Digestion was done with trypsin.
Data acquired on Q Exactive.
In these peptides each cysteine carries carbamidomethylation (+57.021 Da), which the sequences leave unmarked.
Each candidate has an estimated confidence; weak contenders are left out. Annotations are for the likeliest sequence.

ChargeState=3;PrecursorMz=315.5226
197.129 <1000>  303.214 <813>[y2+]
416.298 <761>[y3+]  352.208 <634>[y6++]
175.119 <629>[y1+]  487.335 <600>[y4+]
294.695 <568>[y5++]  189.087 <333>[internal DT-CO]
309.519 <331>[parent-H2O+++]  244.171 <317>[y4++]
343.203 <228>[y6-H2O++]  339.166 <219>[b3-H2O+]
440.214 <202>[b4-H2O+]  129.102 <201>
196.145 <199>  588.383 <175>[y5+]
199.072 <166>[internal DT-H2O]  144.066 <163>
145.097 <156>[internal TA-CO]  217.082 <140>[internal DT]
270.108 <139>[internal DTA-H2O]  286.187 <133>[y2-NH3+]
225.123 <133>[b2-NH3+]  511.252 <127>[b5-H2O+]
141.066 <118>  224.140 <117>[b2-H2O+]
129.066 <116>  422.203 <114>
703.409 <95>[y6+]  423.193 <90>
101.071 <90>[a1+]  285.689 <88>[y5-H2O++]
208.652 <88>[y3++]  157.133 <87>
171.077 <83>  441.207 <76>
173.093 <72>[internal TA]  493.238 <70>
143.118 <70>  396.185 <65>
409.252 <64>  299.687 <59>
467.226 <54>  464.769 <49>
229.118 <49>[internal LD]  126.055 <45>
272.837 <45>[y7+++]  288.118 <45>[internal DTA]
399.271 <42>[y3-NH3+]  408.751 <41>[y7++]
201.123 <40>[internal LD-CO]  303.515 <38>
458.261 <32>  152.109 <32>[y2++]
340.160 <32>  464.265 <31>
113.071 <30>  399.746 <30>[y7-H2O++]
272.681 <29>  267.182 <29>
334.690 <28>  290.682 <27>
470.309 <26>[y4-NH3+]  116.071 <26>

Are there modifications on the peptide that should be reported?
The answer is no.

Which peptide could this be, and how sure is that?
QLDTAIKR
Match confidence: very strong, 99%